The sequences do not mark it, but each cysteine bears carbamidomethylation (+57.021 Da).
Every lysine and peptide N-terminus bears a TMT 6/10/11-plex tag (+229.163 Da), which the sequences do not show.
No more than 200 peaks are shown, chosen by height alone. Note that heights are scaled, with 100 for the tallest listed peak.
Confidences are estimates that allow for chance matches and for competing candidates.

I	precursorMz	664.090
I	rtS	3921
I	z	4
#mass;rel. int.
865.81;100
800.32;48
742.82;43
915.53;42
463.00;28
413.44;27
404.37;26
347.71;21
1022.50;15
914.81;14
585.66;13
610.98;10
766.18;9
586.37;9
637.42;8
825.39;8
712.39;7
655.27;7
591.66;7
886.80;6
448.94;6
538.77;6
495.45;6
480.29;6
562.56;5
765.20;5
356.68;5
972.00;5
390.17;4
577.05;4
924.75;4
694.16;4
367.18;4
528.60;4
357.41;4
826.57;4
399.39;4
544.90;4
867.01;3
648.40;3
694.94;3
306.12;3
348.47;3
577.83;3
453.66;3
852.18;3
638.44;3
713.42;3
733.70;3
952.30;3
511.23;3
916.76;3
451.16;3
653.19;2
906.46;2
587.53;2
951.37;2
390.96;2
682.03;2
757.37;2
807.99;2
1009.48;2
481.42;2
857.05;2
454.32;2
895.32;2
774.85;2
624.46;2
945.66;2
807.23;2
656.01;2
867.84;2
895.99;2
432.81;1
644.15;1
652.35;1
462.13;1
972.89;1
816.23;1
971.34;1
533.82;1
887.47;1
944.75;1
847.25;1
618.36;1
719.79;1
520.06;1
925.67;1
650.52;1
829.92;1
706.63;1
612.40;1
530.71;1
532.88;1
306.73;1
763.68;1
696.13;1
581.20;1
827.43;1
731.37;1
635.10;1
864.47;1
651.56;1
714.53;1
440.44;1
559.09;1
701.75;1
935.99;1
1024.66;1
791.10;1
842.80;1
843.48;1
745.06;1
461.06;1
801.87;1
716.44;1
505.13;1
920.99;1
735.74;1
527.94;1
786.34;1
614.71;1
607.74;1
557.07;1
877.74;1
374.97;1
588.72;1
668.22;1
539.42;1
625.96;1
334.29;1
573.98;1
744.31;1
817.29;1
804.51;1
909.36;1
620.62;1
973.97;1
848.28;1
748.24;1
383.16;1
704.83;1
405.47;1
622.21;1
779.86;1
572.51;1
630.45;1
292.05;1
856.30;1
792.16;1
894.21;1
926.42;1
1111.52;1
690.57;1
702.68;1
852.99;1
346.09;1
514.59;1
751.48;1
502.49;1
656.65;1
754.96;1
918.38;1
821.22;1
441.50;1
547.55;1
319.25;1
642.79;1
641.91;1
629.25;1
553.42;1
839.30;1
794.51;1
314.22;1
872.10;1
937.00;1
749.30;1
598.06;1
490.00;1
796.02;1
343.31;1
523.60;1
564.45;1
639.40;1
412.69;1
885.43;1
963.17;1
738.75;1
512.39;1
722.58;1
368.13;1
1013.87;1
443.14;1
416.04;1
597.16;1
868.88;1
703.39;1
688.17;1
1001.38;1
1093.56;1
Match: not identified
Neutral mass: 2652.331 Da

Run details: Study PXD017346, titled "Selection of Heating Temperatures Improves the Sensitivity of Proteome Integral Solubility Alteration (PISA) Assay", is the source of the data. The sample was obtained from Homo sapiens. Lysates reduced (TCEP), alkylated (iodoacetamide), SP3 on-bead Lys-C/trypsin digestion, TMT labelling, pooling, high-pH reversed-phase fractionation into 24 fractions; LC-MS/MS with FAIMS on Orbitrap Fusion. Recorded for this sample: material: cell line lysate. Proteolysis: trypsin. Peptides were fragmented with CID and the spectra were recorded on Orbitrap Fusion. Fragment tolerance: 0.5 m/z.